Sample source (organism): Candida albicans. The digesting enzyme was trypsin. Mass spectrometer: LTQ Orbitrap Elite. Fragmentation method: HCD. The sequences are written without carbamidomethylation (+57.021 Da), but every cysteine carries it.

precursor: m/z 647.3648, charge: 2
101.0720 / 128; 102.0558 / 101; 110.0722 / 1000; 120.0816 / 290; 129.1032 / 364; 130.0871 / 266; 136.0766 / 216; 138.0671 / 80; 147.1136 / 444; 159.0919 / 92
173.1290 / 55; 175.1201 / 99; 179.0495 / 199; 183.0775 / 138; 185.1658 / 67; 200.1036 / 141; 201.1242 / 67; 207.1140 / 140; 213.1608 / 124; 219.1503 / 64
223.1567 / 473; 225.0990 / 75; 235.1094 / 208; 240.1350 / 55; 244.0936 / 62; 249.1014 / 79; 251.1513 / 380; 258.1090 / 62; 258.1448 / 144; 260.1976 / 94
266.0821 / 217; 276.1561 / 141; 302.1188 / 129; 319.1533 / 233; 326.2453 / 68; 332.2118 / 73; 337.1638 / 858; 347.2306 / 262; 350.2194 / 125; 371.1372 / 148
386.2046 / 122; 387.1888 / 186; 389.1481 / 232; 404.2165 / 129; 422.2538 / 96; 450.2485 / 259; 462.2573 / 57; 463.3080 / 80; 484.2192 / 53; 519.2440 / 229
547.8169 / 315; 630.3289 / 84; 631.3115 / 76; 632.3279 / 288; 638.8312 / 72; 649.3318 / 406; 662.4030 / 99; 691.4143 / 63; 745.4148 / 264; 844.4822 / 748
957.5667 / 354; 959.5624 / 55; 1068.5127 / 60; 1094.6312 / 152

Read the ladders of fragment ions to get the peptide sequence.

Precursor (2+) at m/z 647.3648: neutral mass 1292.715 Da.

From the C-terminus, the y series, with water plus one proton (19.018) as its origin:
y1 147.1136: +128.0958 = K
y2 276.1561: +129.0425 = E
y3 404.2165: +128.0604 = Q
y4 519.2440: +115.0275 = D
y5 632.3279: +113.0839 = L/I
y6 745.4148: +113.0869 = L/I
y7 844.4822: +99.0674 = V
y8 957.5667: +113.0845 = L/I
y9 1094.6312: +137.0645 = H
Last y -> MH+ (whole peptide): 199.09 = possibly A + Q

b ladder from the N-terminus, baseline proton = 1.007:
b2 200.1036: +199.0963 = possibly A + Q
b3 337.1638: +137.0602 = H
b4 450.2485: +113.0847 = L/I
b6 662.4030: +212.1545 = possibly L/I + V

These steps get as far as [199.0963]HLVLLDQEK, leaving the gaps open. Mass does not tell L from I, so L stands for either.

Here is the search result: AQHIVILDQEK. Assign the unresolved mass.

- AQ: calculated 199.096, observed 199.0963
Peptide mass: 1292.709 Da (calculated).

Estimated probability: 0.99
Peak identities: 101.0720 immonium Q, 102.0558 immonium E, 110.0722 immonium H, 129.1032 y1-H2O, 130.0871 y1-NH3, 147.1136 y1, 183.0775 b2-NH3, 185.1658 int IV-CO, 200.1036 b2, 213.1608 int IV, 223.1567 int HI-CO, 244.0936 int DQ, 251.1513 int HI, 258.1090 int QE, 258.1448 y2-H2O, 276.1561 y2, 319.1533 b3-H2O, 326.2453 int IVI, 337.1638 b3, 350.2194 int HIV, 386.2046 y3-H2O, 387.1888 y3-NH3, 404.2165 y3, 422.2538 a4, 450.2485 b4, 463.3080 int HIVI, 519.2440 y4, 547.8169 y9 2+, 632.3279 y5, 662.4030 b6, 745.4148 y6, 844.4822 y7, 957.5667 y8, 1094.6312 y9